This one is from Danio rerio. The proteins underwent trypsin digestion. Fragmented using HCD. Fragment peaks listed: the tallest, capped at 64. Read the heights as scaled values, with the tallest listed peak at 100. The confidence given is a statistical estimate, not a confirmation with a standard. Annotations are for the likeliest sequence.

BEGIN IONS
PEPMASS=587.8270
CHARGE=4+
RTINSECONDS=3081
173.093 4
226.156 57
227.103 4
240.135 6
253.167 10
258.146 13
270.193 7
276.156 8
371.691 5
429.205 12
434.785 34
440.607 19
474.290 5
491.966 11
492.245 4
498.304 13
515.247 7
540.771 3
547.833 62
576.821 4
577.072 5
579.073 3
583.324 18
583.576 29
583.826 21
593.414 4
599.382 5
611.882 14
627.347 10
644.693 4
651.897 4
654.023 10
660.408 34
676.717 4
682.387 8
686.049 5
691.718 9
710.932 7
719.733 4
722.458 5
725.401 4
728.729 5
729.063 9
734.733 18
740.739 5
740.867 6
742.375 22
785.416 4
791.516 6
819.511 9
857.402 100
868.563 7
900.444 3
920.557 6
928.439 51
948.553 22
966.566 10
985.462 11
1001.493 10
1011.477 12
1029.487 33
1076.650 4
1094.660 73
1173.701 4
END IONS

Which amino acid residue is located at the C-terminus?
Residue: lysine (K).

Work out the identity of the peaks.
276.156 (y2); 599.382 (y5); 868.563 (y7); 434.785 (y7++); 1094.660 (y9); 547.833 (y9++); 611.882 (y10++); 660.408 (y11++); 440.607 (y11+++); 710.932 (y12++); 474.290 (y12+++); 270.193 (b2); 498.304 (b4); 627.347 (b5); 742.375 (b6); 371.691 (b6++); 857.402 (b7); 429.205 (b7++); 928.439 (b8); 1029.487 (b9); 515.247 (b9++); 740.867 (b13++); 654.023 (b17+++); 691.718 (b18+++); 734.733 (b19+++); 258.146 (y2-H2O); 1076.650 (y9-H2O); 651.897 (y11-NH3++); 253.167 (b2-NH3); 1011.477 (b9-H2O); 900.444 (a8); 1001.493 (a9); 583.324 (precursor-H2O++++); 583.576 (precursor-NH3++++); 173.093 (int. AT); 226.156 (int. PK); 227.103 (int. PE); 583.826 (precursor-NH3++++ isotope)

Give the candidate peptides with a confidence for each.
IRVEEDDATPKPEIRPLIEK (very strong, 99%)

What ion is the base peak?
At m/z 857.402: b7, corresponding to the first 7 residues (IRVEEDD), charge 1+.